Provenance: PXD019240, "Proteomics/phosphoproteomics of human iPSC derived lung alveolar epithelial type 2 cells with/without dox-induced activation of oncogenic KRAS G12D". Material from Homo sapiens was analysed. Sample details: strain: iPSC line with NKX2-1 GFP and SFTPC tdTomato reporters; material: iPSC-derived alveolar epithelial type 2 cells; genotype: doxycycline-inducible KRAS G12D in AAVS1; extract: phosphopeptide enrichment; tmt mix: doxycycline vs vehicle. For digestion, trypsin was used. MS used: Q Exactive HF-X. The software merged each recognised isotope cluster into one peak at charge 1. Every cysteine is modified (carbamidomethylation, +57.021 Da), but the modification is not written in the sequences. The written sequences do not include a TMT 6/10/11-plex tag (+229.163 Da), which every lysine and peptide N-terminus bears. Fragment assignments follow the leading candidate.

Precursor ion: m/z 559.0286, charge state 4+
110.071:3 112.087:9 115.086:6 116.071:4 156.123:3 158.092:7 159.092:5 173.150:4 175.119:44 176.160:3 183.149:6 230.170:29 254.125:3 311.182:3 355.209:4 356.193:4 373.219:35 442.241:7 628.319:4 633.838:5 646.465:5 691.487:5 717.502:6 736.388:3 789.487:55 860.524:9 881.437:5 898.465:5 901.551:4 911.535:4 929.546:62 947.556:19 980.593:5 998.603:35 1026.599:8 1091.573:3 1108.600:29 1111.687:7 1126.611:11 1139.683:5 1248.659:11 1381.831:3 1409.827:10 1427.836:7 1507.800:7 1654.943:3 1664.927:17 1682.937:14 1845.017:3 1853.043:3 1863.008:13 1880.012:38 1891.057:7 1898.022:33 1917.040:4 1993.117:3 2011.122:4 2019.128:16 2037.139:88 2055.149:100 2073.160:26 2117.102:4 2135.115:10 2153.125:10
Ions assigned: y1 at 175.119, y3 at 373.219, b3 at 789.487, b4 at 860.524, b9 at 1507.800, y1-NH3 at 158.092, y3-H2O at 355.209, y3-NH3 at 356.193, y4-H3PO4 at 442.241, y5-H3PO4 at 628.319, y7-H3PO4 at 898.465, y9-H3PO4 at 1108.600, b5-H3PO4 at 929.546, b6-H3PO4 at 1026.599, b7-H3PO4 at 1139.683, b9-H3PO4 at 1409.827, a2 at 646.465, Imm-R-NH3 at 112.087, Imm-W at 159.092, tag ion at 230.170
Possible identities:
- SKDAS(ph)PINRWS(ph)PTR (0.99)
PTMs: phosphorylation on S5 and phosphorylation on S11
Theoretical neutral mass: 2232.0859 Da
Error: -0.3 ppm
Intensity explained: 38%
Backbone bonds with an ion: 5 of 13
Species: Homo sapiens